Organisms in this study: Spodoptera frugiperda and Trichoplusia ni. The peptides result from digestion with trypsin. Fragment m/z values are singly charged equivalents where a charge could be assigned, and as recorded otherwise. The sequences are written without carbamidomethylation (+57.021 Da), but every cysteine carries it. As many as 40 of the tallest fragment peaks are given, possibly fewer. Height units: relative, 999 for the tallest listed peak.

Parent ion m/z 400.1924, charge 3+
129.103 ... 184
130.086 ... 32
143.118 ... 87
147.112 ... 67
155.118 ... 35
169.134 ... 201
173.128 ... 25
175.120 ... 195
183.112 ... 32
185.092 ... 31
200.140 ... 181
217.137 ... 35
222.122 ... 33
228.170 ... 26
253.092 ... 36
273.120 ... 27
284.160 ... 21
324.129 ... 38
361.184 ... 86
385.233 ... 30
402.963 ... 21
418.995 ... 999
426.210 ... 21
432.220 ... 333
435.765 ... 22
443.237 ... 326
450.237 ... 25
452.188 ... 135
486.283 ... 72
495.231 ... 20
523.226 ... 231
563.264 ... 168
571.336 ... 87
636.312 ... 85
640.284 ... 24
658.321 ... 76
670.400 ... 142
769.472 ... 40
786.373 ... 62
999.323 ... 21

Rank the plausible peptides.
DAHQALMAADR (confidence 0.99)

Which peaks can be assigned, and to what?
175.120 is y1 | 361.184 is y3 | 432.220 is y4 | 563.264 is y5 | 324.129 is b3 | 452.188 is b4 | 523.226 is b5 | 636.312 is b6 | 273.120 is y2-NH3 | 658.321 is y6-H2O | 495.231 is a5

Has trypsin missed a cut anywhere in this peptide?
Count: 0.

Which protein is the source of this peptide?
F-actin monooxygenase (LOC118265761, A0A9R0CZD5, Spodoptera frugiperda), residues 2316 to 2326; the same sequence is also encoded elsewhere (other genes: 2).

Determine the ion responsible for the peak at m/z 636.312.
m/z 636.312: b6, the first 6 residues (DAHQAL), charge 1+.